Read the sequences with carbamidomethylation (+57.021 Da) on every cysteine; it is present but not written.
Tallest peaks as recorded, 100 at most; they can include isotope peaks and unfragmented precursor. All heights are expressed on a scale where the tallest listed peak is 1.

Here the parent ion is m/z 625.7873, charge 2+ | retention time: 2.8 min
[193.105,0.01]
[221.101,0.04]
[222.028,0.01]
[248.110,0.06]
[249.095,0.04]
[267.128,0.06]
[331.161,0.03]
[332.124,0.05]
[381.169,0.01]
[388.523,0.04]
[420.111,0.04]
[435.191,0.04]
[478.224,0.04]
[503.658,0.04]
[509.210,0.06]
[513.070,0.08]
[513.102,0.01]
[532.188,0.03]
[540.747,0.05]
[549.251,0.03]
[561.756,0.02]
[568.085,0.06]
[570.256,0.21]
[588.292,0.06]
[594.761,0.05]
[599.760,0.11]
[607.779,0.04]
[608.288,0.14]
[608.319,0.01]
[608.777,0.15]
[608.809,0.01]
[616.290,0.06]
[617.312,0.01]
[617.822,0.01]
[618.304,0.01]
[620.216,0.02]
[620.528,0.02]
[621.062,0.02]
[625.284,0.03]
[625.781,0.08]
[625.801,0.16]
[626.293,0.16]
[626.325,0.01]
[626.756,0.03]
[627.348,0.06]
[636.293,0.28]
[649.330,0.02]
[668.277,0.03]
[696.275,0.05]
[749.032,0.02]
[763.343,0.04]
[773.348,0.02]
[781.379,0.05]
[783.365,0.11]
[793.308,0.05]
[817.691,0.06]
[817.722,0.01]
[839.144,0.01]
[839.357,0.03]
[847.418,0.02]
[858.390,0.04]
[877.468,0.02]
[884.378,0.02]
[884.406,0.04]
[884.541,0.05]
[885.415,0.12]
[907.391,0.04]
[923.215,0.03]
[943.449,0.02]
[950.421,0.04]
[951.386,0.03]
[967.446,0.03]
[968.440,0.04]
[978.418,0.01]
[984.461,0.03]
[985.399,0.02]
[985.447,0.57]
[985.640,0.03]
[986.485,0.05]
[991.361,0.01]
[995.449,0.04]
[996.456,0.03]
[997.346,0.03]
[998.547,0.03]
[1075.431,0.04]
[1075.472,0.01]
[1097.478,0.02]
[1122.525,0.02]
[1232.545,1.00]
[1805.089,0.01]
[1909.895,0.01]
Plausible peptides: {"QHTTFSAESSR": 0.99}
Calculated mass: 1249.5687 Da
Mass error: -6.9 ppm
Cleavages seen: 7 of 10
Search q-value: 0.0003
From protein: Dedicator of cytokinesis protein 7 (Dock7, Q8R1A4)
Protein positions: 1315-1325
Organism: Mus musculus
Observed mass: 1249.560 Da
Order not shown by the fragments: E8-R11
Labelled peaks: 478.224: y4+, 549.251: y5+, 636.293: y6+, 783.365: y7+, 884.406: y8+, 985.447: y9+, 1122.525: y10+, 561.756: y10++, 773.348: b7+, 967.446: y9-H2O+, 968.440: y9-NH3+, 248.110: b2-H2O+, 249.095: b2-NH3+, 884.378: b8-H2O+

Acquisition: Sample organism: Mus musculus. The study maps the interaction partners of the meiotic protein TESMIN in mouse testicular germ cells. Transgenic mice expressing TESMIN fused to BioID2 or TurboID, on Tesmin knockout or heterozygous backgrounds, were compared with wild type. Anti-FLAG immunoprecipitation and streptavidin pull-down of biotinylated proteins were followed by mass spectrometry; biotin was supplied in culture medium or by injection. Testicular germ cells were lysed in NP40 buffer and subjected to anti-FLAG IP or streptavidin pull-down. Proteins were chloroform/methanol precipitated and trypsin digested. Peptides were run on nanoLC C18 with timsTOF Pro, positive-mode PASEF, 18 min gradient. Peptides were generated by digestion with trypsin. The measurements were made on timsTOF Pro.